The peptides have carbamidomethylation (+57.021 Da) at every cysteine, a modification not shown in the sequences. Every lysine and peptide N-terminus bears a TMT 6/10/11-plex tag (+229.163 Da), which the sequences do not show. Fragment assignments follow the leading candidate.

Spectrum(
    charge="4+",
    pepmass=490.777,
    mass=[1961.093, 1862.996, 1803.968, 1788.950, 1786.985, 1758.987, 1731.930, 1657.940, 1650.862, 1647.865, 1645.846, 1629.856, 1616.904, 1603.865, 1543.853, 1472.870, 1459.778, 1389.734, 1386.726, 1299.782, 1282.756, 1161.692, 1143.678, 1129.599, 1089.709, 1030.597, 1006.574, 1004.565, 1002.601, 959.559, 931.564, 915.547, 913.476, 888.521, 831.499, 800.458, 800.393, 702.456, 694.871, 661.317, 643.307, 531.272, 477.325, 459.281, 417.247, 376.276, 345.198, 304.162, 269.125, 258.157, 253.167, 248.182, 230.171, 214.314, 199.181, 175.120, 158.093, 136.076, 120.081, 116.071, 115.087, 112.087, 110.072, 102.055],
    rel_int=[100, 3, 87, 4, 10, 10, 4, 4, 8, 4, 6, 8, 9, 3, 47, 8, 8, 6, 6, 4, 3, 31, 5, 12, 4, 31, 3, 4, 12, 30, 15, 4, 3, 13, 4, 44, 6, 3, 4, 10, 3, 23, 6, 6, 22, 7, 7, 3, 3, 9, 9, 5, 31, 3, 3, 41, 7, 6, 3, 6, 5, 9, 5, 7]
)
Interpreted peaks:
- 102.055: E immonium
- 112.087: R-NH3 immonium
- 158.093: y1-NH3
- 175.120: y1
- 230.171: tag ion
- 304.162: y2
- 345.198: b1
- 417.247: y3
- 643.307: y5-H2O
- 661.317: y5
- 702.456: b2
- 800.393: y6-NH3
- 831.499: b3
- 888.521: b4
- 913.476: y7-NH3
- 931.564: a5
- 959.559: b5
- 1002.601: a6
- 1030.597: b6
- 1129.599: y10
- 1143.678: b7
- 1282.756: b8-NH3
- 1299.782: b8
- 1543.853: b10
Best match: DKEGAALREDLER (99%)
PTMs: only the fixed ones
Calculated mass: 1959.0791 Da
Matched intensity: 41%
Bond coverage: 11 of 12
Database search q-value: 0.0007
Organism: Homo sapiens
Measured neutral mass: 1959.079 Da

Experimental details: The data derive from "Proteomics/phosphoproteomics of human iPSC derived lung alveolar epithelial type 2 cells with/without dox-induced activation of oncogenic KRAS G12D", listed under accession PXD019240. The specimen is from Homo sapiens. The sample: strain: iPSC line with NKX2-1 GFP and SFTPC tdTomato reporters; material: iPSC-derived alveolar epithelial type 2 cells; genotype: doxycycline-inducible KRAS G12D in AAVS1; extract: whole proteome; tmt mix: doxycycline vs vehicle. The protein sample was treated with trypsin for digestion. Data acquired on Q Exactive HF-X. Fragments with a clear isotope pattern were recalculated as singly charged ions.